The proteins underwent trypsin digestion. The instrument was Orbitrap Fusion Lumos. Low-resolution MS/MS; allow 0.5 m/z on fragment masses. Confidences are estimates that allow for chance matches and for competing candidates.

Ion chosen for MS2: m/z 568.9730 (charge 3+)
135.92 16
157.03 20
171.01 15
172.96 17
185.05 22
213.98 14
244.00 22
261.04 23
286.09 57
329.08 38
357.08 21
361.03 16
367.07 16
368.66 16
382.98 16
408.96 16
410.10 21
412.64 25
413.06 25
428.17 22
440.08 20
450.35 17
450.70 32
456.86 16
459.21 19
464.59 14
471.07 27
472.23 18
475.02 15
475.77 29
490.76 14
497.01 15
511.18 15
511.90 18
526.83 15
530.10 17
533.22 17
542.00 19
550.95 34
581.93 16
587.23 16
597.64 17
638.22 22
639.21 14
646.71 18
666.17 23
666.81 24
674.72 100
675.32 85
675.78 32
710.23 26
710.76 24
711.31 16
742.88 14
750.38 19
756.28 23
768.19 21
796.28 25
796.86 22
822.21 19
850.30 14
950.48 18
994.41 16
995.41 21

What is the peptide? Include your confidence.
#1 LGDAPGAALDLPADRPR (99%)

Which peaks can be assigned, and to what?
- 171.01: b2
- 286.09: b3
- 357.08: b4
- 428.17: y3
- 450.70: y13^3
- 511.18: b6
- 526.83: y9^2
- 581.93: b13^2
- 674.72: y13^2
- 710.76: y14^2
- 768.19: y15^2
- 994.41: b11

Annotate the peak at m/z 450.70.
Peak at m/z 450.70, assigned y13^3: the last 13 residues (PGAALDLPADRPR), charge 3+.

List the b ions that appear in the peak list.
b2, b3, b4, b6, b11 and b13.

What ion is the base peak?
m/z 674.72 is identified as y13^2, representing the last 13 residues (PGAALDLPADRPR), charge 2+.

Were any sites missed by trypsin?
None present.